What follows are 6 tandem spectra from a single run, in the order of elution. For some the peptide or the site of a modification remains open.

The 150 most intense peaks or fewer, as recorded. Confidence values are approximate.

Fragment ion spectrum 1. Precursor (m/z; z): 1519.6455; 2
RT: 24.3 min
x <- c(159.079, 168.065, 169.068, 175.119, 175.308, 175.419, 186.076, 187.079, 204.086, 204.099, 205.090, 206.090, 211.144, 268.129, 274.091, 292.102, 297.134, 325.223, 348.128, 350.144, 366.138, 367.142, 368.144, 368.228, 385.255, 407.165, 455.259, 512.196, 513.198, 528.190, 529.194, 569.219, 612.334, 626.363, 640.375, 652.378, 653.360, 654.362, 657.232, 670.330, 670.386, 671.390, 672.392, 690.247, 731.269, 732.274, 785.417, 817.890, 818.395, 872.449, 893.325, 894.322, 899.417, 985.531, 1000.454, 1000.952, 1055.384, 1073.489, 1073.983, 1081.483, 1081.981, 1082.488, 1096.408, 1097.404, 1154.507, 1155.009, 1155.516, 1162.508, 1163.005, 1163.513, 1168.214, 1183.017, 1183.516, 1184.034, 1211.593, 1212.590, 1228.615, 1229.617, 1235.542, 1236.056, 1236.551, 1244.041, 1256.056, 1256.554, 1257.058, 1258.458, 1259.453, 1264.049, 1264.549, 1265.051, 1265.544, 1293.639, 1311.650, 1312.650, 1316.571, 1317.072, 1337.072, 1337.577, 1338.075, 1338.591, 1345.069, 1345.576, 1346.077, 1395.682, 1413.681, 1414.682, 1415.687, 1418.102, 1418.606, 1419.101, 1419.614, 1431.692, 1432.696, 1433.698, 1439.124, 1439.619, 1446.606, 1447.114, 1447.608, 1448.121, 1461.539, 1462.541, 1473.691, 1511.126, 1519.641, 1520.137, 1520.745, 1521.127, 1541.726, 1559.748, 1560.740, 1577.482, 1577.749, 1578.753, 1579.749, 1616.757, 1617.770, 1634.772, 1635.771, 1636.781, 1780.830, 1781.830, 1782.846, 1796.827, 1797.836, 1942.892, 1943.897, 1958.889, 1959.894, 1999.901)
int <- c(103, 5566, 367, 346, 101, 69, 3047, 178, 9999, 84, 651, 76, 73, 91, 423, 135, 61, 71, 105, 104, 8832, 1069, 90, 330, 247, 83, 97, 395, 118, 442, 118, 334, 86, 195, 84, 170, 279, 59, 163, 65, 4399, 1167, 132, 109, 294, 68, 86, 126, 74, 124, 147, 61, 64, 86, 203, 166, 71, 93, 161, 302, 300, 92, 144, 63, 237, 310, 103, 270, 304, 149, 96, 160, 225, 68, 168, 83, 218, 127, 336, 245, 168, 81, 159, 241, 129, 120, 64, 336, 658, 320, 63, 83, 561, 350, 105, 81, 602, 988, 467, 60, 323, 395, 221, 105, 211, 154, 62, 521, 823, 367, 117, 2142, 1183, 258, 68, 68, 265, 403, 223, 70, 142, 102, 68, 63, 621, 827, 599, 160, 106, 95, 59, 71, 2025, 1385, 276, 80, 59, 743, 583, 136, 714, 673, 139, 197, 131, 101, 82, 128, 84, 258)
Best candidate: ENISDPTSPLR carrying about 1810 Da of N-glycan of unsettled composition, 90%
Ion assignments: y1 (175.119); y3 (385.255); y6 (670.386); y8 (872.449); y3-NH3 (368.228); y6-H2O (652.378); y6-NH3 (653.360); HexNAc-2H2O (168.065); HexNAc-H2O (186.076); HexNAc (204.086); HexHexNAc (366.138); HexHexNAcFuc (512.196); Hex2HexNAc (528.190); Y2++ (817.890); Y0 (1228.615); Y1 (1431.692); Y1+Fuc (1577.749); Y2 (1634.772); Y2+Fuc (1780.830); Y3 (1796.827); Y4 (1958.889); precursor++ (1519.641); internal PL (211.144); HexNAc-2H2O isotope (169.068); HexNAc-H2O isotope (187.079); HexNAc isotope (205.090); HexNAc 2nd isotope (206.090); HexHexNAc isotope (367.142); HexHexNAc 2nd isotope (368.144); HexHexNAcFuc isotope (513.198); Hex2HexNAc isotope (529.194); y6-NH3 isotope (654.362); y6 isotope (671.390); y6 2nd isotope (672.392); Y2++ isotope (818.395); Y0 isotope (1229.617); Y1 isotope (1432.696); Y1 2nd isotope (1433.698); precursor++ isotope (1520.137); Y1+Fuc isotope (1578.753); Y1+Fuc 2nd isotope (1579.749); Y2 isotope (1635.771); Y2 2nd isotope (1636.781); Y2+Fuc isotope (1781.830); Y2+Fuc 2nd isotope (1782.846); Y3 isotope (1797.836); Y4 isotope (1959.894)

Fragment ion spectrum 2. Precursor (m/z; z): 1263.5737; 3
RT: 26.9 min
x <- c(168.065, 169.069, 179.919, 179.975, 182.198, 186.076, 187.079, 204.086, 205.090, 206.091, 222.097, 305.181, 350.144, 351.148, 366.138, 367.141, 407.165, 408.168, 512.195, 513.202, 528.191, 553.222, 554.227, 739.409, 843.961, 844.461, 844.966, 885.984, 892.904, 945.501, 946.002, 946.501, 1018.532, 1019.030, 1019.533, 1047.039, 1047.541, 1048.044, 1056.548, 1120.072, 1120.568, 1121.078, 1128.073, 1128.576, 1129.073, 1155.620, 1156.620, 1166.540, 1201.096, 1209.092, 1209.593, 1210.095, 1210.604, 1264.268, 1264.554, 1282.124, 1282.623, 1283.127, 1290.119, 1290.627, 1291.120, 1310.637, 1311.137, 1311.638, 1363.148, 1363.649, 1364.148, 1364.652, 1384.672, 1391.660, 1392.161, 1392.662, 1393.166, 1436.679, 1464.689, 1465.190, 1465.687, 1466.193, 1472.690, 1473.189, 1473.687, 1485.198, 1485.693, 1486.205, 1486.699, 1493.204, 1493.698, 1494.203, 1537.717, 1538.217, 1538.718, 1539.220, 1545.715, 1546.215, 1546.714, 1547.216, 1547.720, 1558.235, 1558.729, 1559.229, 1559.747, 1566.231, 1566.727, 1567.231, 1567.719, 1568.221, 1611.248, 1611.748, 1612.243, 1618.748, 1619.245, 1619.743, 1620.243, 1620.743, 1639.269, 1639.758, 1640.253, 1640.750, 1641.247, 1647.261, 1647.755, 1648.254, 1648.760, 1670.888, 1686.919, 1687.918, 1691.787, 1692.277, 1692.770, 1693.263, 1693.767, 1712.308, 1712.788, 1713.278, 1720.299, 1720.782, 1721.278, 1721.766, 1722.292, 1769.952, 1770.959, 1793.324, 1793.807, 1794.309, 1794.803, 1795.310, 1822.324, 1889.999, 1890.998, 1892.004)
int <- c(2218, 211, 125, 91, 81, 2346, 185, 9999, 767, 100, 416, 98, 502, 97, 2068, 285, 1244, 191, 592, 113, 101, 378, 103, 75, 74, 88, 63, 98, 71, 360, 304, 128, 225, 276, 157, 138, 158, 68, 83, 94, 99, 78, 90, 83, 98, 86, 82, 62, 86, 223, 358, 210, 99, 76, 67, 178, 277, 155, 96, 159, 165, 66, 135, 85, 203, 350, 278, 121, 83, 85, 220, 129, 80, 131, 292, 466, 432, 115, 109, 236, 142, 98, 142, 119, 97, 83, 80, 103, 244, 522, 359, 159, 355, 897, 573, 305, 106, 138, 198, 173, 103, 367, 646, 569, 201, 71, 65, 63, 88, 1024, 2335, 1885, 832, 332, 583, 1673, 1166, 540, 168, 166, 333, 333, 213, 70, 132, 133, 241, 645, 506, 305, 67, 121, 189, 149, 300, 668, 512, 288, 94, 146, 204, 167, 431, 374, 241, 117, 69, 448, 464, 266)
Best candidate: none found

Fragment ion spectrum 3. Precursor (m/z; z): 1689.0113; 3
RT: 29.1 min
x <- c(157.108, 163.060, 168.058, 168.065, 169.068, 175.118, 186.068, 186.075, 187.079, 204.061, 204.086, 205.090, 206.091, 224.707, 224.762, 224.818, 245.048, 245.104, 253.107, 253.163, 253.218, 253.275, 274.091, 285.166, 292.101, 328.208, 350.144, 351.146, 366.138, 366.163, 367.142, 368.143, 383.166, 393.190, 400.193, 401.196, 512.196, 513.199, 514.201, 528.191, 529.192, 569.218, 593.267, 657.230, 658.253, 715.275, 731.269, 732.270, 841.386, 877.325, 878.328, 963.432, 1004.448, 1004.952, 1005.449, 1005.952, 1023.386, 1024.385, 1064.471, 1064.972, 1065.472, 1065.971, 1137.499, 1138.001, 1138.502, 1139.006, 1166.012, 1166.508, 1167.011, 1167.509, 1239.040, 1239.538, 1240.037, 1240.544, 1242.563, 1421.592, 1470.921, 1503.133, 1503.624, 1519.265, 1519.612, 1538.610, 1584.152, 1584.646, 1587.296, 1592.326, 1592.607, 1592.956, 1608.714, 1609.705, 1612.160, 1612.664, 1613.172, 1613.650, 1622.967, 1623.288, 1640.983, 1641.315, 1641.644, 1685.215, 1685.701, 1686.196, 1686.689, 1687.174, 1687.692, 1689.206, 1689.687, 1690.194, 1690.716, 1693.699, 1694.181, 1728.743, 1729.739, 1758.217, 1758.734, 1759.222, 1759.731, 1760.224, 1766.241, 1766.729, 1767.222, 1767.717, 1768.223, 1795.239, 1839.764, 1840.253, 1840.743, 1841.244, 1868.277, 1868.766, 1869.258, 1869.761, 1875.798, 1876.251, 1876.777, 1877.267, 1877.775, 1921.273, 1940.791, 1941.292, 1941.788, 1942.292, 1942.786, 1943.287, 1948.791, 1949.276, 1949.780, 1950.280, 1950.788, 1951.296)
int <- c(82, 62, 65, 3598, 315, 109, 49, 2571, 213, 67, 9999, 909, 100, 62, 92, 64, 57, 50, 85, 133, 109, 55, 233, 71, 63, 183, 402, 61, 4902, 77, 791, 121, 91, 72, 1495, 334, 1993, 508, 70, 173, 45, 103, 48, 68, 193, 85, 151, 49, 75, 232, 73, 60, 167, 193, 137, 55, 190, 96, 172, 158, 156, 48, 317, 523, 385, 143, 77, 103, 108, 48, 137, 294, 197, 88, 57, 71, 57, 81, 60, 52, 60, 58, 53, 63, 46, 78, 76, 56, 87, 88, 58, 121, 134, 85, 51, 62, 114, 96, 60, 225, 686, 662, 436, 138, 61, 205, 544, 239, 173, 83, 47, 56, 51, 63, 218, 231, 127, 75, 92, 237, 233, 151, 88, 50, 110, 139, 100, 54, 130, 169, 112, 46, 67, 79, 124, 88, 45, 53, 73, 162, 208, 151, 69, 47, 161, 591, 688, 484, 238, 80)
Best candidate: none found

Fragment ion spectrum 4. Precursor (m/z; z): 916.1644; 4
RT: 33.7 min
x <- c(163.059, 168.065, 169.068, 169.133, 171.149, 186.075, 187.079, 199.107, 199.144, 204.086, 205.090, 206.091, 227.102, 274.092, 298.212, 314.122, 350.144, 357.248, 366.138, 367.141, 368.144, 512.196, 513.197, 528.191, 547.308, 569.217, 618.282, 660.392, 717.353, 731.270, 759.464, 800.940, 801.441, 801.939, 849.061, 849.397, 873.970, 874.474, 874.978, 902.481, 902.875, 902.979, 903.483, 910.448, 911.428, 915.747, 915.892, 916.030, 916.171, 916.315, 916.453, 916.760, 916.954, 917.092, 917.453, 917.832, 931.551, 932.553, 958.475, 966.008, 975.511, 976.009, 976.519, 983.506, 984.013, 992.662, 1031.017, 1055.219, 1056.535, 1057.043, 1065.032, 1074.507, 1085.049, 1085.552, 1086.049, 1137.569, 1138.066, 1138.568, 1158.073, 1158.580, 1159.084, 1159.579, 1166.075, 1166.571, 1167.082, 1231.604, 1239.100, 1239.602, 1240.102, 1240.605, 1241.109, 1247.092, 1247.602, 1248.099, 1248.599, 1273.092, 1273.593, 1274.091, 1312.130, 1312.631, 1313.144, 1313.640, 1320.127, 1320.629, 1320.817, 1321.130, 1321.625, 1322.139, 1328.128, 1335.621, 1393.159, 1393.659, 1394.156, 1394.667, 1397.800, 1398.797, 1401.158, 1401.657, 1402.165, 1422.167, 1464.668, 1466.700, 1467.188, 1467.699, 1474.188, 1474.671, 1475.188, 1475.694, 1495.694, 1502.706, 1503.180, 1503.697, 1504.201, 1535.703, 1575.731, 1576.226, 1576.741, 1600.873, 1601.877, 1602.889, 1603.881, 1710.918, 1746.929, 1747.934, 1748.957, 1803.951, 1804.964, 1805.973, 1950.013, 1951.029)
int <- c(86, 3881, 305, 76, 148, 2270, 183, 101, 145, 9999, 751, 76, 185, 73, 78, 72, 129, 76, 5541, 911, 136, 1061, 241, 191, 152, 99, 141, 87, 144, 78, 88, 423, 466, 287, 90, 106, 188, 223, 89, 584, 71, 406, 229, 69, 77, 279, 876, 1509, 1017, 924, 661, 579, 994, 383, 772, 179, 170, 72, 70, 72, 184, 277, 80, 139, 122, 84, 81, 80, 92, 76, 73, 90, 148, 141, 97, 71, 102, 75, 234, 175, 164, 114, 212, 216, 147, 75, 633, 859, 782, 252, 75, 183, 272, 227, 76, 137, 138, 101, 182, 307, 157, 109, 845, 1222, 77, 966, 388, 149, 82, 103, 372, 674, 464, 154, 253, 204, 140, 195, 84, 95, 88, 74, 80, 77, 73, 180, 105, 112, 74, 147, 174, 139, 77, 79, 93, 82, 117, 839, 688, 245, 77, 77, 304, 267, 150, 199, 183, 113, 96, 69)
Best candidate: unknown

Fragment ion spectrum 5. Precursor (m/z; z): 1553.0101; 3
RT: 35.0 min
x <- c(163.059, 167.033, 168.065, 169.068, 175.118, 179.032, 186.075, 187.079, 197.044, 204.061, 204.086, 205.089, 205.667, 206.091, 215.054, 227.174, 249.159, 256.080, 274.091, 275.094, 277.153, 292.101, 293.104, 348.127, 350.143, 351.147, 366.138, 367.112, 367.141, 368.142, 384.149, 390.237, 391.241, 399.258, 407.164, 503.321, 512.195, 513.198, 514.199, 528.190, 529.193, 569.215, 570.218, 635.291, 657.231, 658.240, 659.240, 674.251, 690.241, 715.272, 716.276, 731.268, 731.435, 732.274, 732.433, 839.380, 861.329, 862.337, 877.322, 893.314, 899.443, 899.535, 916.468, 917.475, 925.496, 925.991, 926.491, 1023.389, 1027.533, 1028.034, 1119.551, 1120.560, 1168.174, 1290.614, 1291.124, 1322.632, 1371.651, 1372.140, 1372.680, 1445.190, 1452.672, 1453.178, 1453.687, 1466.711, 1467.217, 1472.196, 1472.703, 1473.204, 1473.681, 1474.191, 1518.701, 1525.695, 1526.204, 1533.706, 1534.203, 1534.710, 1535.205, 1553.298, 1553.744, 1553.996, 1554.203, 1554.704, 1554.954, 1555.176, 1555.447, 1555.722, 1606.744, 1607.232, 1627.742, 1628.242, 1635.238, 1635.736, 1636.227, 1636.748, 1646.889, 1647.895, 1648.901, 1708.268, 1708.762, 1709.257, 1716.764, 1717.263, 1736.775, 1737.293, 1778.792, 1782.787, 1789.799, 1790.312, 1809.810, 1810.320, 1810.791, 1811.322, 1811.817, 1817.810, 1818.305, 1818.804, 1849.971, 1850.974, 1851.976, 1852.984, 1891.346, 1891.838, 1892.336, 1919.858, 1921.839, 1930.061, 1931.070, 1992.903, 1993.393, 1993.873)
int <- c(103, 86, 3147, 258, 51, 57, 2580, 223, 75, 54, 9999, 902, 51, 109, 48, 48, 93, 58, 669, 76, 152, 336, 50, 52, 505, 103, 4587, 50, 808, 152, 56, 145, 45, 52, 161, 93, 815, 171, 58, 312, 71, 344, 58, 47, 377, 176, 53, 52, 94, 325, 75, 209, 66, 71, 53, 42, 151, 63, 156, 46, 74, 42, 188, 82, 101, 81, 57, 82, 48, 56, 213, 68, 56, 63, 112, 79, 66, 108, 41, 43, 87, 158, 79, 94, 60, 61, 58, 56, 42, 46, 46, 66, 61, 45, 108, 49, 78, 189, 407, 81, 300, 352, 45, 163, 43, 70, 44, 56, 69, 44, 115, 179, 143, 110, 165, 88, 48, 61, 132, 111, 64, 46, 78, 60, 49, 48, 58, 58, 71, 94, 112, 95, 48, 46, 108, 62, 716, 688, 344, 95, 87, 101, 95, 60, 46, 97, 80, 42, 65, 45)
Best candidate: YIIILDPAISGNETK plus an N-glycan near 3010 Da; its composition is open, 90%
Ion assignments: y9 (916.468); b2 (277.153); b3 (390.237); HexNAc-2H2O (168.065); HexNAc-H2O (186.075); HexNAc (204.086); HexHexNAc (366.138); HexHexNAcFuc (512.195); Hex2HexNAc (528.190); Y1++ (925.496); Y0 (1646.889); Y1 (1849.971); internal II (227.174); HexNAc-2H2O isotope (169.068); HexNAc-H2O isotope (187.079); HexNAc isotope (205.089); HexNAc 2nd isotope (206.091); HexHexNAc isotope (367.141); HexHexNAc 2nd isotope (368.142); b3 isotope (391.241); HexHexNAcFuc isotope (513.198); HexHexNAcFuc 2nd isotope (514.199); Hex2HexNAc isotope (529.193); y9 isotope (917.475); Y1++ isotope (925.991); Y1++ 2nd isotope (926.491); Y0 isotope (1647.895); Y0 2nd isotope (1648.901); Y1 isotope (1850.974); Y1 2nd isotope (1851.976); Y1 3rd isotope (1852.984)

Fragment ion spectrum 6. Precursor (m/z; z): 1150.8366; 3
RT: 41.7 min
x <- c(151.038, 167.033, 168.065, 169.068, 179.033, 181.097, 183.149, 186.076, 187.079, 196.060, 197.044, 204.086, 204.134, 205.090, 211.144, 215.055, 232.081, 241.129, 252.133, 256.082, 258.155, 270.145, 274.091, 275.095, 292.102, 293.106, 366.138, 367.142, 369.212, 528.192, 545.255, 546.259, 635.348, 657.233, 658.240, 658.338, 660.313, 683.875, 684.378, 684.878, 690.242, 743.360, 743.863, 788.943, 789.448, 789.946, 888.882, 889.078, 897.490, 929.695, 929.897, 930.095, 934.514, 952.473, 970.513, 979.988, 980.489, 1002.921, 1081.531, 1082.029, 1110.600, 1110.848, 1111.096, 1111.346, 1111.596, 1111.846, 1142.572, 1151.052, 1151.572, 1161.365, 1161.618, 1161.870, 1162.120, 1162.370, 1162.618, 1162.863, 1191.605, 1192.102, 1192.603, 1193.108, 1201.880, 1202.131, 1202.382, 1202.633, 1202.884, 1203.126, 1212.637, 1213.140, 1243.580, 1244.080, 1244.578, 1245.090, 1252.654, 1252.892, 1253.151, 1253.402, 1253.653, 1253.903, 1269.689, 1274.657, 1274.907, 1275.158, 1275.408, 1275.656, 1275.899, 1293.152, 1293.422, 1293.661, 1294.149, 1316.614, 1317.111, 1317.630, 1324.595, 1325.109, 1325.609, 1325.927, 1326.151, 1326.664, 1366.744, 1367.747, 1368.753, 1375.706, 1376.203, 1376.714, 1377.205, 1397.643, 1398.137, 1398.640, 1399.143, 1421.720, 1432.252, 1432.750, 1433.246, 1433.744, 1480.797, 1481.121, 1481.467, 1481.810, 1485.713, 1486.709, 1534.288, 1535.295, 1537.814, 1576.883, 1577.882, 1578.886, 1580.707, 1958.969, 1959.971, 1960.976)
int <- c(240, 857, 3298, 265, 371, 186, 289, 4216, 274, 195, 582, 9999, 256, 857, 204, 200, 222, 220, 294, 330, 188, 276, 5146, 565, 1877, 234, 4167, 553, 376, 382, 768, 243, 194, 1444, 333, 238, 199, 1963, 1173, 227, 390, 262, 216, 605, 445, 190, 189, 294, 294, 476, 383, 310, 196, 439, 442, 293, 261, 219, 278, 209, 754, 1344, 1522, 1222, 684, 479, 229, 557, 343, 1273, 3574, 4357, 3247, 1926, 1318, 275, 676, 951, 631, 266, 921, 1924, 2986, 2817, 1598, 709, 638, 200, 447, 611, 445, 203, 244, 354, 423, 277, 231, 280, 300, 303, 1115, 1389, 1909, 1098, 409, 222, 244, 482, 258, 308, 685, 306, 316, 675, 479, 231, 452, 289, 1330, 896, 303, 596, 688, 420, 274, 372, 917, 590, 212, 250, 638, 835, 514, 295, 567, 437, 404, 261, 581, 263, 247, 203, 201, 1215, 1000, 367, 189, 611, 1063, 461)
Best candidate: YLGNATAIFFLPDEGK with an N-glycan of about 1695 Da, composition not settled, 90%
Ion assignments: y2 (204.134); y5 (545.255); y6 (658.338); y8 (952.473); b10-NH3 (1081.531); HexNAc-2H2O (168.065); HexNAc-H2O (186.076); HexNAc (204.086); NeuAc-H2O (274.091); NeuAc (292.102); HexHexNAc (366.138); Hex2HexNAc (528.192); HexHexNAcNeuAc (657.233); Y1++ (979.988); Y4++ (1243.580); Y5++ (1324.595); Y1 (1958.969); internal LP-CO (183.149); internal LP (211.144); HexNAc-2H2O isotope (169.068); HexNAc-H2O isotope (187.079); HexNAc isotope (205.090); NeuAc-H2O isotope (275.095); NeuAc isotope (293.106); HexHexNAc isotope (367.142); y5 isotope (546.259); HexHexNAcNeuAc isotope (658.240); Y1++ isotope (980.489); Y4++ isotope (1244.080); Y4++ 2nd isotope (1244.578); Y4++ 3rd isotope (1245.090); Y1 isotope (1959.971); Y1 2nd isotope (1960.976)

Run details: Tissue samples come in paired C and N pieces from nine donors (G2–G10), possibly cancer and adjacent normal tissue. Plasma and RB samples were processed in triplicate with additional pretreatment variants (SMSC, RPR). Protease for the digest: trypsin. Spectra were acquired by HCD fragmentation.